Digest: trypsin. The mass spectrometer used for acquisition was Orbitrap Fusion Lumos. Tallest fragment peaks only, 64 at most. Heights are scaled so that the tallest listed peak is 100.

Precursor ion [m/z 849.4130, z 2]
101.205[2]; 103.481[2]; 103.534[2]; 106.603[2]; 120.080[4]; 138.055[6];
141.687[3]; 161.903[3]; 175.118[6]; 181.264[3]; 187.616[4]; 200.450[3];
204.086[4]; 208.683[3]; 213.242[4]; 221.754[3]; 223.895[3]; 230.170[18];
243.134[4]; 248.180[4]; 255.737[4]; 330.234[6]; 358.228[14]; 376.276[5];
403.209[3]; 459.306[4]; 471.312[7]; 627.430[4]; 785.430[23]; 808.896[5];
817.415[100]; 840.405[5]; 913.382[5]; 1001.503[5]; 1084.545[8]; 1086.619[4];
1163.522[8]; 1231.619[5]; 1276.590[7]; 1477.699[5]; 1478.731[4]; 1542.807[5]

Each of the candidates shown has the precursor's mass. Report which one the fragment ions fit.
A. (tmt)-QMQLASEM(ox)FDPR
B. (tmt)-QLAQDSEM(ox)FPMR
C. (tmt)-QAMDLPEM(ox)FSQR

Final answer: B, (tmt)-QLAQDSEM(ox)FPMR. Matches among the b and y ions: 2 for A, 7 for B and 2 for C.

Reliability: 95%
Annotated peaks: 785.430 is b5, 230.170 is cleaved tag, 358.228 is b1, 1084.545 is b8-CH4SO, 471.312 is b2, 1276.590 is y11-CH4SO, 175.118 is y1, 330.234 is a1, 840.405 is precursor-H2O^2+, 913.382 is y7, 1001.503 is b7, 120.080 is immonium F, 403.209 is y3